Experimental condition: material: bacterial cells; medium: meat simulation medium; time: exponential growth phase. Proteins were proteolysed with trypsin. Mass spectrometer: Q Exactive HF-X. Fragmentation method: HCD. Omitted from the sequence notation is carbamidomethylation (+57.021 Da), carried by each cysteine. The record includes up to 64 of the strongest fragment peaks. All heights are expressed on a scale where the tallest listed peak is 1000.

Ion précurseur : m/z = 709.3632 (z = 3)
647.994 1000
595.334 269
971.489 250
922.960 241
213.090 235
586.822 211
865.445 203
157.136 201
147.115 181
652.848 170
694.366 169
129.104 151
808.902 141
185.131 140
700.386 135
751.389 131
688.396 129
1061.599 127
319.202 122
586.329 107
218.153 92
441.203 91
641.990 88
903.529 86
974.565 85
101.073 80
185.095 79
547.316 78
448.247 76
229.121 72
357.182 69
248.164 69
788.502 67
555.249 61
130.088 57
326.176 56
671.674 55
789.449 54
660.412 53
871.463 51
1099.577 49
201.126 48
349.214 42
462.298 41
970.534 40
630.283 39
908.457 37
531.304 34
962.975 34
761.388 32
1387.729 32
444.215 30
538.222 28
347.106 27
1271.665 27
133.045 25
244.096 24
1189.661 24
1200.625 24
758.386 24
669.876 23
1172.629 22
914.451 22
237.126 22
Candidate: LAPDLDNPNSGDKTPELTTK
Match confidence: good, 90%
Modifications: none; Calculated monoisotopic mass: 2125.0539 Da; Mass error: +6.5 ppm; Matched intensity: 55%; Backbone bonds with an ion: 13 of 19; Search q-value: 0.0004; Organism: Carnobacterium divergens; Residues the ladder does not order: P8-K13, P15-E16
Peaks accounted for: 129.104: y1-18 | 130.088: y1-17 | 147.115: y1 | 157.136: a2 | 185.131: b2 | 248.164: y2 | 326.176: int PDL | 349.214: y3 | 441.203: int PDLD | 462.298: y4 | 555.249: int PDLDN | 647.994: y18^3 | 671.674: y19^3 | 688.396: y6 | 694.366: y13^2 | 751.389: y14^2 | 789.449: y7 | 808.902: y15^2 | 865.445: y16^2 | 914.451: y17-17^2 | 922.960: y17^2 | 962.975: y18-17^2 | 971.489: y18^2 | 1387.729: y13